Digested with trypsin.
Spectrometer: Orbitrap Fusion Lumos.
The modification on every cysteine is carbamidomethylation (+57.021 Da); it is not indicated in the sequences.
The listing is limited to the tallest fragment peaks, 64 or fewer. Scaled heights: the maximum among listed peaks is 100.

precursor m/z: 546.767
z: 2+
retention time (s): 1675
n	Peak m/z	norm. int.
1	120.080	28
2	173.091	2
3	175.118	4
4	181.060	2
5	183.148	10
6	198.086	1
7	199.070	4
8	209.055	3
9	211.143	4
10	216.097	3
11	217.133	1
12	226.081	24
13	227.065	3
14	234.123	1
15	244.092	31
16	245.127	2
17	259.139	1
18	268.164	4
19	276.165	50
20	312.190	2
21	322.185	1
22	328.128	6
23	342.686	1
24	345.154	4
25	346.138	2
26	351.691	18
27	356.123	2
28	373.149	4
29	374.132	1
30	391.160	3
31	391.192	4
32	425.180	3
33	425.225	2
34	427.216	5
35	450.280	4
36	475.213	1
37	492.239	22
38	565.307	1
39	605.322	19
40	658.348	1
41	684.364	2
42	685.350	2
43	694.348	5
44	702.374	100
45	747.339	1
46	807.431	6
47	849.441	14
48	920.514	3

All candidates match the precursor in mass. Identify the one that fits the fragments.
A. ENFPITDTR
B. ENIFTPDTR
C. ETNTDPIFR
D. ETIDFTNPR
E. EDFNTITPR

Selected: A, ENFPITDTR.

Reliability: firm, 99%
Fragment matches:
y1	175.118
y2	276.165
y3	391.192
y4	492.239
y5	605.322
y6	702.374
y6(2+)	351.691
y7	849.441
y7(2+)	425.225
b2	244.092
b3	391.160
y2-NH3	259.139
y4-NH3	475.213
y6-H2O	684.364
y6-NH3	685.350
y6-H2O(2+)	342.686
b2-H2O	226.081
b2-NH3	227.065
b3-H2O	373.149
b3-NH3	374.132
a2	216.097
internal PI-CO	183.148
internal PI	211.143
internal FP-CO	217.133
internal FP	245.127
internal PIT	312.190
internal PITD	427.216
imm(F)	120.080